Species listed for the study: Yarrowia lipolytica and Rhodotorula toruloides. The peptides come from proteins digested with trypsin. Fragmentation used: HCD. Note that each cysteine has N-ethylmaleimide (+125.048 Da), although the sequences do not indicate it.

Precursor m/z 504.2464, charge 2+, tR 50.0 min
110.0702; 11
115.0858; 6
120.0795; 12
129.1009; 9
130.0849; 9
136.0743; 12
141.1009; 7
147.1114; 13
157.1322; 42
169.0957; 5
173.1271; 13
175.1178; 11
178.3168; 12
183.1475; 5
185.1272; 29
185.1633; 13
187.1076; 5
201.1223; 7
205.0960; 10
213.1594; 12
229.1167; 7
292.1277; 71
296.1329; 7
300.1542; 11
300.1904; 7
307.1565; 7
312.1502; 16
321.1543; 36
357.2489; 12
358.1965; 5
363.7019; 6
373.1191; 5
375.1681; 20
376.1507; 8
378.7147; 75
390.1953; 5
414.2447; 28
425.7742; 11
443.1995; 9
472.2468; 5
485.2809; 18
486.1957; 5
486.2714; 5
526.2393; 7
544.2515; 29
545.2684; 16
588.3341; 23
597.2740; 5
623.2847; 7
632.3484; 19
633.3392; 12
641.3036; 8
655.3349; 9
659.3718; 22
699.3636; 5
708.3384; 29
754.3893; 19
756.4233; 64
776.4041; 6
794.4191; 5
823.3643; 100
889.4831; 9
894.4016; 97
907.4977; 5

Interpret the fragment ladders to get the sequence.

The precursor at m/z 504.2464, charge 2+, has a neutral mass of 1006.478 Da.

The y ions, taken from the C-terminus, build up from water plus a proton (19.018):
y1 147.1114: +128.0936 = K
y2 375.1681: +228.0567 = C(+125.05)
y4 545.2684: +170.1003 = perhaps A + V, or G + L/I (order unknown)
y5 708.3384: +163.0700 = Y
y6 823.3643: +115.0259 = D
y7 894.4016: +71.0373 = A
Gap between the last y ion and the whole peptide (MH+): 113.08 = L/I

Take a proton (1.007) as the start and read the b series from the N-terminus:
b2 185.1272: +184.1199 = perhaps A + L/I (order unknown)
b3 300.1542: +115.0270 = D

That gives LADY{170.1003}CK; these steps do not settle the rest. I and L are not distinguished.

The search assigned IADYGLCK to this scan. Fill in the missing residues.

- GL: calculated 170.106, observed 170.1003
The whole peptide comes to 1006.479 Da, against 1006.478 measured.

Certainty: 99%
Explained peaks: {"147.1114": "y1+", "375.1681": "y2+", "545.2684": "y4+", "708.3384": "y5+", "823.3643": "y6+", "894.4016": "y7+", "185.1272": "b2+", "300.1542": "b3+", "129.1009": "y1-H2O+", "130.0849": "y1-NH3+", "157.1322": "a2+", "136.0743": "immonium Y"}